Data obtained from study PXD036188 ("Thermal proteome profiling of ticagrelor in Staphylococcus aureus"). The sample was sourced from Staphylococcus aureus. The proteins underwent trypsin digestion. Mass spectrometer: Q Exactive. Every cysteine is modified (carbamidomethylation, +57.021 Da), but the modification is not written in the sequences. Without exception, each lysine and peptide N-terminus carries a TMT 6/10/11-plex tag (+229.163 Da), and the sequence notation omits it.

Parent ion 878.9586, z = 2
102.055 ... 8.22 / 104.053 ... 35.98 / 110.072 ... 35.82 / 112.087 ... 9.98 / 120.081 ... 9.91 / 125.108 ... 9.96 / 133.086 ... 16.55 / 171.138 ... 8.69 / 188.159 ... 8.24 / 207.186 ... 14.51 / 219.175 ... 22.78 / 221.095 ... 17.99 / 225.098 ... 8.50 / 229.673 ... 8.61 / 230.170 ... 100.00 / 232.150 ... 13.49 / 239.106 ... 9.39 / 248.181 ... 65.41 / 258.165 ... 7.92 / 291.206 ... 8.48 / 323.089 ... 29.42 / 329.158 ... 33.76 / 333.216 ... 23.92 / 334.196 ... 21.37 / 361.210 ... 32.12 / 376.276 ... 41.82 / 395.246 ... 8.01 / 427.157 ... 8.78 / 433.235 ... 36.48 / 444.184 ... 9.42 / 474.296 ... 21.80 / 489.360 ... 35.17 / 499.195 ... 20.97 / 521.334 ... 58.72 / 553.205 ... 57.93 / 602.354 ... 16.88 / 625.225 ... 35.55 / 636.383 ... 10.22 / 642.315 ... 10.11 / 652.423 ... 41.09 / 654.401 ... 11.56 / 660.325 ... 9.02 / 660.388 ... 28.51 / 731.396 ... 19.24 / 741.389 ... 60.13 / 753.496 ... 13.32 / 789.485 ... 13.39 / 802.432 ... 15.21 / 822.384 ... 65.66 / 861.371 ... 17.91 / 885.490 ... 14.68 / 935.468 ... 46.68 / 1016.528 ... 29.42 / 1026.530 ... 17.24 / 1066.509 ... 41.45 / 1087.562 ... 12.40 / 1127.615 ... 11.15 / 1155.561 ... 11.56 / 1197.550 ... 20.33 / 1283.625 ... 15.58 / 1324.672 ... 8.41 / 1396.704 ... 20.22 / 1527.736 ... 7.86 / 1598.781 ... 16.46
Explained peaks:
329.158 y3 +N(-nh3)GR
444.184 y4 +D
741.389 y7 +ALI
1026.530 y10 +AVD
1155.561 y11 +E
1283.625 y12 +Q
642.315 y12++
1396.704 y13 +L
361.210 b1 +M
474.296 b2 +L
602.354 b3 +Q
731.396 b4 +E
802.432 b5 +A
1016.528 b7 +VD
1087.562 b8 +A
427.157 y4-NH3
333.216 a1
102.055 Imm-E
104.053 Imm-M
112.087 Imm-R-NH3
230.170 tag ion
Top candidate: MLQEAVDALIDN(-nh3)GR, 70%
Neutral mass: 1755.903 Da